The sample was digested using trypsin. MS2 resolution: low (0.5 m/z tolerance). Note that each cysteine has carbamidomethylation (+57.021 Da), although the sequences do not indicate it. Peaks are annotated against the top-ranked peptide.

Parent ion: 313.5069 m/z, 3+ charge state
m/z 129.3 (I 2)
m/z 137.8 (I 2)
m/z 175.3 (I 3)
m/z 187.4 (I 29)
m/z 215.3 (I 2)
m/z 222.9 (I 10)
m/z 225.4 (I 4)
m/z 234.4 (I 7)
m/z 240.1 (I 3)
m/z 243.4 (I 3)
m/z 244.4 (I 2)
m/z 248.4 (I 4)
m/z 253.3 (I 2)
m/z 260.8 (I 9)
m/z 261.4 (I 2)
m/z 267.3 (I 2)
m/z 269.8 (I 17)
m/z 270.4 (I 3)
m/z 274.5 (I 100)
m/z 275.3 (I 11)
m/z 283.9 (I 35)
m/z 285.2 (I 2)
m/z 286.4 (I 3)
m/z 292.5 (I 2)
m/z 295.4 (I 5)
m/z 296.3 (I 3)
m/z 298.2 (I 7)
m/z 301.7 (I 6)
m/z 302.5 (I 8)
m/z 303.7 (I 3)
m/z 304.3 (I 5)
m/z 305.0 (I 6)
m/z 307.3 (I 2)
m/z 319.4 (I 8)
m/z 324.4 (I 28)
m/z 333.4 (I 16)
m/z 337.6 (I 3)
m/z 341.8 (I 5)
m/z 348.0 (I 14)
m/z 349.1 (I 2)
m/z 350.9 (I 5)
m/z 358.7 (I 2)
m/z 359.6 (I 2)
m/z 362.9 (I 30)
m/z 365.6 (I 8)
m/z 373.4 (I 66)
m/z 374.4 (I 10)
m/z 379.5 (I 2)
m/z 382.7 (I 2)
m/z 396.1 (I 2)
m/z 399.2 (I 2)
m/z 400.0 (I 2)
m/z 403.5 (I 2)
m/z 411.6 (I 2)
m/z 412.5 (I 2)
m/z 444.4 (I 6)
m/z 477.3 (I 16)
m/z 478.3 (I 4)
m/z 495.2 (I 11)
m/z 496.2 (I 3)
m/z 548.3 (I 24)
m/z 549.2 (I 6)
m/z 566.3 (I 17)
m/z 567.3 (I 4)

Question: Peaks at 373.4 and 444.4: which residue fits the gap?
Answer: The gap comes to 71.0. The residue that fits is alanine (A), residue mass 71.0.

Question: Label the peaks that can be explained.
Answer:
- 175.3: y1+ +R
- 373.4: y3+ +VV
- 187.4: y3++
- 444.4: y4+ +A
- 222.9: y4++
- 495.2: b4+
- 566.3: b5+ +A
- 283.9: b5++
- 333.4: b6++ +V
- 477.3: b4-H2O+
- 548.3: b5-H2O+
- 324.4: b6-H2O++
- 274.5: y2+ or b5-H2O++
- 374.4: y3+ isotope
- 478.3: b4-H2O+ isotope
- 496.2: b4+ isotope
- 549.2: b5-H2O+ isotope
- 567.3: b5+ isotope

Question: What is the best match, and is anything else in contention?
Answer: EHEVAVVR
Confidence: 99%

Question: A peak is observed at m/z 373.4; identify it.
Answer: The ion y3+ accounts for m/z 373.4: the last 3 residues (VVR), charge 1+.

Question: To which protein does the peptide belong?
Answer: 2-oxoglutarate dehydrogenase, mitochondrial (A0A8W8HM48), residues 893 to 900 (not unique: other genes encoding it, 4).

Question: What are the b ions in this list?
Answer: b4, b5 and b6.

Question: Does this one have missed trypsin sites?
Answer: No missed sites.